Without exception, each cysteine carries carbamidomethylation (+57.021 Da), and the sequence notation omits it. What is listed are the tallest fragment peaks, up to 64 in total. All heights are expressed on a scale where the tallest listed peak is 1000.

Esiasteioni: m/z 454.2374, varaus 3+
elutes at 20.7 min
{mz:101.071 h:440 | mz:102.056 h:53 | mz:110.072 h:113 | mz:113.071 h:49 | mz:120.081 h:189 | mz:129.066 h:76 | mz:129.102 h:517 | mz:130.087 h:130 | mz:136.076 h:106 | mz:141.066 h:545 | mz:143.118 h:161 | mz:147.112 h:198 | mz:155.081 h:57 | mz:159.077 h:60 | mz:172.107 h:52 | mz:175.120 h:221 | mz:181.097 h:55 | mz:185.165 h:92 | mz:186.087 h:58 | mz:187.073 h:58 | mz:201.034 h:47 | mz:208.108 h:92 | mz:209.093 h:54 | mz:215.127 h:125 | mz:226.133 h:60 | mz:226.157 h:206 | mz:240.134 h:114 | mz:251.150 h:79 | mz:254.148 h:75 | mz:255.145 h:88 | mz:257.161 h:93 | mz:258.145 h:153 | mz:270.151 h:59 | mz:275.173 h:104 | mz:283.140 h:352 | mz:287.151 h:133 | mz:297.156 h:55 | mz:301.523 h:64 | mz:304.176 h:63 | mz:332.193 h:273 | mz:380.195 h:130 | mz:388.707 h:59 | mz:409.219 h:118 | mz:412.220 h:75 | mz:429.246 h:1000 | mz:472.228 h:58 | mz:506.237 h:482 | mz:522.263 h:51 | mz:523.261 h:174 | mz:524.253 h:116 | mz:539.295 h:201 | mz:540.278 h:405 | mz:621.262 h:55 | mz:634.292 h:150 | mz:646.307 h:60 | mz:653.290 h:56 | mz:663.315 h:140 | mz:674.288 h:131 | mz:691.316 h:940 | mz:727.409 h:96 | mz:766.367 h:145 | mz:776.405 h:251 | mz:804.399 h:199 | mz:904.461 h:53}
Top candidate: FRSDQGLQPGQK - high
Modified residues: none
Elemental formula: C58H93N19O19
Calculated mass: 1359.6895 Da
Bonds covered: 9 of 11
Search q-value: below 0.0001
From protein: Valine--tRNA ligase (valS, A0ABY6I816)
Residues: 741-752
Order taken from the database: F1-R2, S3-D4
Peak annotations: 101.07 imm Q, 120.08 imm F, 129.10 y_1-H2O+, 130.09 y_1-NH3+, 147.11 y_1+, 155.08 PG internal, 186.09 QG internal, 215.13 y_4++, 257.16 y_2-H2O+, 258.15 y_2-NH3+, 275.17 y_2+, 283.14 QPG internal, 287.15 b_2-NH3+, 304.18 b_2+, 332.19 y_3+, 412.22 y_4-NH3+, 429.25 y_4+, 506.24 b_4+, 540.28 y_5-NH3+, 634.29 b_5+, 674.29 b_6-NH3+, 691.32 b_6+, 727.41 y_7+, 776.41 a_7+, 804.40 b_7+

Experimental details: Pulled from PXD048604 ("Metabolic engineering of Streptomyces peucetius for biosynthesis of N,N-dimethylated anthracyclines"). The sample comes from Streptomyces peucetius subsp. caesius. Digest: trypsin. Fragmentation was carried out by HCD, with Q Exactive HF as the instrument.